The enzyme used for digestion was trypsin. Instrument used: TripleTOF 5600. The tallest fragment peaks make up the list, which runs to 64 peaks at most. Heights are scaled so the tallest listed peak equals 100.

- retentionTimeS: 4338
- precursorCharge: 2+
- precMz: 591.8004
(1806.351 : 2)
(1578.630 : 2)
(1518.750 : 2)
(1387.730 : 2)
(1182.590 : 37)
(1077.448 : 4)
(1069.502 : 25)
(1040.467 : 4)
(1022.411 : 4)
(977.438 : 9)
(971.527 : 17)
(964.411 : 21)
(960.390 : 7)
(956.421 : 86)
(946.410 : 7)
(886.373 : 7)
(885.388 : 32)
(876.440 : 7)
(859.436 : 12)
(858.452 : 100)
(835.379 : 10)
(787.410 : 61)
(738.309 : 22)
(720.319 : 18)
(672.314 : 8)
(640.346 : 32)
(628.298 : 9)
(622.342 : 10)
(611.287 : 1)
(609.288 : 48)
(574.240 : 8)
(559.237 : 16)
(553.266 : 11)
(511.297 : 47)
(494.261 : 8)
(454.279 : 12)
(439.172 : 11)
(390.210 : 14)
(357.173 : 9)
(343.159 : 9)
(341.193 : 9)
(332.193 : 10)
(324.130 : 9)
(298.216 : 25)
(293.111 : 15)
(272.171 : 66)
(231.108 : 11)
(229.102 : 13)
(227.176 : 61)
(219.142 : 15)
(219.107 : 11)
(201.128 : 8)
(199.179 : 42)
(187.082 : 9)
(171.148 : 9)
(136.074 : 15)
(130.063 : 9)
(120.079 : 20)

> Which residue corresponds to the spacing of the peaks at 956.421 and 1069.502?
The distance between the peaks is 113.081, which fits the residue mass of leucine or isoleucine (L/I), 113.084.

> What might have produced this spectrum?
ILAFEGLS(ph)PR
How sure: almost certain

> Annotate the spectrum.
mz,ion
858.452,y8-H3PO4
956.421,y8
272.171,y2
787.410,y7-H3PO4
227.176,b2
511.297,y5-H3PO4
199.179,a2
1182.590,prec
640.346,y6-H3PO4
885.388,y7
1069.502,y9
298.216,b3
738.309,y6
120.079,immonium F
720.319,y6-H2O
971.527,y9-H3PO4
454.279,y4-H3PO4
439.172,y3
341.193,y3-H3PO4

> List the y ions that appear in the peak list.
y2, y3, y6, y7, y8 and y9.

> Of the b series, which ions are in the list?
b2 and b3.

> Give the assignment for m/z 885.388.
The peak at m/z 885.388 is assigned to y7, which represents the last 7 residues (FEGLSPR), charge 1+.